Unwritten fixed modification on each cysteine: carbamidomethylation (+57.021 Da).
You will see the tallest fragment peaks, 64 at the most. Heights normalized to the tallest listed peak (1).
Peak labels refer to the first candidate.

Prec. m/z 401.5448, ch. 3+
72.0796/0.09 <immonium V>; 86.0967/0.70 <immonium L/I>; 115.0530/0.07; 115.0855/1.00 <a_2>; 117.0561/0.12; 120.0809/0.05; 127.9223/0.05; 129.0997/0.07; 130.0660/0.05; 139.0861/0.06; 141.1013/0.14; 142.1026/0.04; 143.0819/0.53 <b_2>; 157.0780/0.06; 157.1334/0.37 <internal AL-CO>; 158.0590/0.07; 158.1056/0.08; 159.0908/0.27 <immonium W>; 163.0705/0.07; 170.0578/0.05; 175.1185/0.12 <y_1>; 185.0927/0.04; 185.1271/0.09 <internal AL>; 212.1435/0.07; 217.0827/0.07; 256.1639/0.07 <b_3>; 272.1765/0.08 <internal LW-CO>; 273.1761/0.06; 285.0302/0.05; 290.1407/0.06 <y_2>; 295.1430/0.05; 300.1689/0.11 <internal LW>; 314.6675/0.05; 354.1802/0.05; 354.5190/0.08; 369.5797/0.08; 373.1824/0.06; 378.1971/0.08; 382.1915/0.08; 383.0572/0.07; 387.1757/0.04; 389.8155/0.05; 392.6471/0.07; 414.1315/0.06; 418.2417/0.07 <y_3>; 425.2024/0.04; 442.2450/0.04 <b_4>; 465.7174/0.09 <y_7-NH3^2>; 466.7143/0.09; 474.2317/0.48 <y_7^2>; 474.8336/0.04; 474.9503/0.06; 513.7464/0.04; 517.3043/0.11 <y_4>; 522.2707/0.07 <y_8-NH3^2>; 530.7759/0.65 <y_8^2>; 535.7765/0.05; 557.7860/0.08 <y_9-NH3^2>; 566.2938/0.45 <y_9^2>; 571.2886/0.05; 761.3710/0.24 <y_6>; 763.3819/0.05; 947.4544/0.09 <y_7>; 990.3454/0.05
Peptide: AALWDEVKDR, probability 0.99
Modifications: none; Formula: C53H83N15O17; Mass error: +2.9 ppm; Matched intensity: 70%; Cleavages seen: 8 of 9; Neutral mass: 1201.613 Da; Residues the ladder does not order: D5-E6

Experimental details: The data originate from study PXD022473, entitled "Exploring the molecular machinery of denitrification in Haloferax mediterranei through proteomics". Material from Haloferax mediterranei ATCC 33500 was analysed. Sample details: strain: R-4 (ATCC 33500); material: membrane fraction (detergent micelles); genotype: wild type; treatment: anaerobic with 50 mM nitrate (denitrifying); time: 6 days anaerobic incubation; medium: 20% salt water with 0.5% yeast extract; extract: Triton X-100 solubilised membrane proteins; method: reversed-phase peptide LC, positive ESI QTOF, Auto MS/MS. Proteins were subjected to digestion with trypsin. How were the ions fragmented? By CID.